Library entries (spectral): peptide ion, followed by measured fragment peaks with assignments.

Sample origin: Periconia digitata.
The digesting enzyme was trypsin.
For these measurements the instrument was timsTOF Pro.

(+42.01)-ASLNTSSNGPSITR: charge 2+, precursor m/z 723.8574
285.130 3
296.157 11 b3-H2O
314.163 4 b3
315.161 10 int. SLN
383.188 4
484.257 4
511.244 8 b5-H2O
529.257 20 b5
535.251 3
544.292 4
549.255 4
558.265 4 y11-H2O++
562.219 3
573.328 17 y5
580.268 5
592.798 4
598.279 25 b6-H2O
615.311 9 y12-NH3++
630.349 40 y6
632.299 8
641.302 4
649.313 10
658.322 6 y13-H2O++
667.331 17 y13++
686.316 5
688.829 5
695.435 3
705.848 7
706.334 29
714.849 16 prec-H2O++
725.864 64
726.322 9
744.399 49 y7
754.353 5
799.350 5 b8-H2O
811.454 4
815.395 5
831.426 50 y8
857.361 10 b9-NH3
865.411 4
874.379 12 b9
882.451 8
901.440 6 y9-NH3
918.462 100 y9
944.438 6
1001.496 10 y10-H2O
1003.498 5
1006.458 4
1019.503 66 y10
1053.487 5
1097.529 4
1100.491 6
1103.523 5
1115.501 11
1116.530 39 y11-NH3
1133.549 64 y11
1154.527 3 b12-NH3
1155.530 4 b12-NH3 M+1
1166.597 21
1212.593 9
1316.636 32 y13-NH3
1367.604 9
1429.662 56
1447.660 40
Certainty: almost certain, 99%

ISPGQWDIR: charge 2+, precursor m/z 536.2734
255.128 2
260.351 4
288.183 3
325.066 3
381.181 2
428.643 3
453.689 3
469.207 2
474.257 4
479.736 5 y8++
486.240 4
495.229 2
504.173 6
516.153 3
518.237 7
520.740 4
528.291 3
584.239 6 int. PGQWD
589.304 3 y4
648.765 8
649.791 3
672.278 3
680.357 3
682.222 5
697.317 2
698.196 3
700.257 4
700.328 1 y5-NH3
717.381 1 y5
718.362 4
739.343 3
749.311 1
774.387 26 y6
776.390 9
798.304 4
823.430 3
846.841 2
871.445 100 y7
889.330 5
958.464 5 y8
968.447 14
Certainty: almost certain, 98%

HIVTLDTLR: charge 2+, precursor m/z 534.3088
389.241 3 y3
432.536 6
451.259 5 b4
530.288 2
617.350 5 y5
625.357 3
676.326 3
718.402 8 y6
719.390 2
720.334 1
736.390 3
780.419 5 b7
799.454 4 y7-H2O
817.311 3
817.474 100 y7
875.503 4 b8-H2O
930.559 29 y8
964.958 3
1049.614 11
1067.612 66 prec
Certainty: almost certain, 99%

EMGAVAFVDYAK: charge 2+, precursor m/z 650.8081
243.075 4 b2-H2O
254.813 3
257.107 3
284.155 4
318.111 6 b3
319.104 3
358.201 7
367.229 3
371.135 12 b4-H2O
386.202 15
389.146 6 b4
401.284 4
446.236 9
454.267 5
457.241 4
470.201 22 b5-H2O
471.292 10
483.218 3
488.205 10 b5
496.231 11 y4
523.230 3
534.277 4
541.259 6
543.779 7
553.282 2
559.247 3 b6
562.250 3
564.313 3
571.928 4
586.303 3 y11++
595.301 16 y5
600.324 4
634.830 3
642.786 6
643.849 3
662.326 4
681.308 3
704.390 14
724.328 3
735.370 6
742.369 38 y6
744.379 7
787.409 4
805.434 96
809.330 2
813.411 100 y7
813.842 4
840.435 4
858.441 36
875.475 3
912.473 41 y8
918.521 65
981.554 5
983.517 3 y9
985.517 3
1000.525 5
1029.547 3
1040.532 39 y10
1042.538 6
1072.586 3
1101.585 3
1126.513 3
1300.619 71 prec
1302.118 4
Certainty: almost certain, 99%